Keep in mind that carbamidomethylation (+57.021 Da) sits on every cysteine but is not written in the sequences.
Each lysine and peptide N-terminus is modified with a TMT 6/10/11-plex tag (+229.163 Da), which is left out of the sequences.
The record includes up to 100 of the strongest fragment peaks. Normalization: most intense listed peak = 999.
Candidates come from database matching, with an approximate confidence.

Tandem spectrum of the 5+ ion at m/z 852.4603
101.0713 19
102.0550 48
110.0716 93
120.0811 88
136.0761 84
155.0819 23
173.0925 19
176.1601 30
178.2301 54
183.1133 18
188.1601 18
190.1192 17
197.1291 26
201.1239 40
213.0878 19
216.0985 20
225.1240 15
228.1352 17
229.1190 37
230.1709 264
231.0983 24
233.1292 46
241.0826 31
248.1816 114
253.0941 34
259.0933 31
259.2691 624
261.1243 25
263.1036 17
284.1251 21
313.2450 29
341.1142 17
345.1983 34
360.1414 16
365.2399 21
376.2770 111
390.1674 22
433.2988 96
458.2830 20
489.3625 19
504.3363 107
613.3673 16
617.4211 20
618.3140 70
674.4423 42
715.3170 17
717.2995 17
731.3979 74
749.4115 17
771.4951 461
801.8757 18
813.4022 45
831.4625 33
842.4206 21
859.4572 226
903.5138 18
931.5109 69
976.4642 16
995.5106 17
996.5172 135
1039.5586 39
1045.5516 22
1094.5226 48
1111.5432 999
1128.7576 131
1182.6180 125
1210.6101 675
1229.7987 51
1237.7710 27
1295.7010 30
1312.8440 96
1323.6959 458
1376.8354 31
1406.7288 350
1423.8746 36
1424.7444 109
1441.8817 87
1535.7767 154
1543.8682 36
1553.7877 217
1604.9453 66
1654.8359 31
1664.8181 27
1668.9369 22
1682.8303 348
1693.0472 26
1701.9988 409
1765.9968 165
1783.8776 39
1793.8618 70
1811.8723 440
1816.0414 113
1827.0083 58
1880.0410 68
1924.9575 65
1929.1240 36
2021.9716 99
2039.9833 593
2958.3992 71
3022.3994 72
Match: DLCLQHDVLTEEELDIILNPYEM(+15.99)TKPGIAGK - 99%
Elemental formula: C180[13C]12H312N41[15N]3O59S2; Calculated mass: 4257.2521 Da; Precursor error: +3.0 ppm; Matched intensity: 83%; Bonds covered: 27 of 30; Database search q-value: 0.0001; Organism: Bacillus subtilis; Precursor neutral mass: 4257.265 Da; Order not fixed by the main ion series: Y21-E22
Peak identities: immonium Q 101.07, immonium E 102.06, immonium H 110.07, immonium Y 136.08, internal PG 155.08, internal LD-CO 201.12, internal TE-H2O 213.09, internal LN 228.14, internal LD 229.12, intact tag 230.17, internal TE 231.10, internal PY-CO 233.13, internal EE-H2O 241.08, internal HD 253.09, internal EE 259.09, internal PY 261.12, b1 345.20, internal TEE 360.14, y1 376.28, internal PYE 390.17, y2 433.30, b2 458.28, y3 504.34, y4 617.42, b3 618.31, y5 674.44, b4 731.40, y6 771.50, a5 831.46, b5 859.46, y13-H2O²⁺ 931.51, internal PYEM(+15.99)TK 995.51, b6 996.52, b7-NH3 1094.52, b7 1111.54, y7 1128.76, a8 1182.62, b8 1210.61, y8 1229.80, a9 1295.70, y9-CH4SO 1312.84, b9 1323.70, y9 1376.84, b10-H2O 1406.73, b10 1424.74, y10-CH4SO 1441.88, b11-H2O 1535.78, b11 1553.79, y11-CH4SO 1604.95, a12 1654.84, b12-H2O 1664.82, y11 1668.94, b12 1682.83, y12-CH4SO 1702.00, y12 1766.00, a13 1783.88, b13-H2O 1793.86, b13 1811.87, y13-CH4SO 1816.04, y13 1880.04, b14 1924.96, y14-CH4SO 1929.12, b15-H2O 2021.97, b15 2039.98

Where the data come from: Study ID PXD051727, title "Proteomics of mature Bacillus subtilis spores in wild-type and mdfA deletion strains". The sample derives from Bacillus subtilis PY79. Enzymatic digestion was performed using trypsin. MS instrument: Orbitrap Fusion.